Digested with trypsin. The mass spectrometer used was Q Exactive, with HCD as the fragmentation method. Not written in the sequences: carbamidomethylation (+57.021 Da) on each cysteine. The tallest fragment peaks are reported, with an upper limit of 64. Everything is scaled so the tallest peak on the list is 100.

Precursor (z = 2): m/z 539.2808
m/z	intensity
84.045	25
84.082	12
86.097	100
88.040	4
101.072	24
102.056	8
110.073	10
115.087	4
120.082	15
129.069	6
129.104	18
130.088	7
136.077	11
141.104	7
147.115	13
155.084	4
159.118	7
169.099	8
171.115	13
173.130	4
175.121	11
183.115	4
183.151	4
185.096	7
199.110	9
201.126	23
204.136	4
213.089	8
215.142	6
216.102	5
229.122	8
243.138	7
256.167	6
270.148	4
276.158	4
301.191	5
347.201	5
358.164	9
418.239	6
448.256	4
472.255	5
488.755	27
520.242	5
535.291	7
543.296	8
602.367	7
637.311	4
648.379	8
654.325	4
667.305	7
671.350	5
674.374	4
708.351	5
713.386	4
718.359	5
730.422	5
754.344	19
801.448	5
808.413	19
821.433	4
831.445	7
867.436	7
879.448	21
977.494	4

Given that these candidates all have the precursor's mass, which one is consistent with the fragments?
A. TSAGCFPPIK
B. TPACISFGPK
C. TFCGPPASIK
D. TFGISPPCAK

B fits best. b and y ions matched: 3 for A, 10 for B, 2 for C and 2 for D.

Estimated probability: 0.99
Peak annotations: 147.115 y1, 301.191 y3, 448.256 y4, 535.291 y5, 648.379 y6, 808.413 y7, 879.448 y8, 488.755 y9++, 199.110 b2, 270.148 b3, 129.104 y1-H2O, 130.088 y1-NH3, 171.115 a2, 84.082 imm K-NH3, 86.097 imm L/I, 120.082 imm F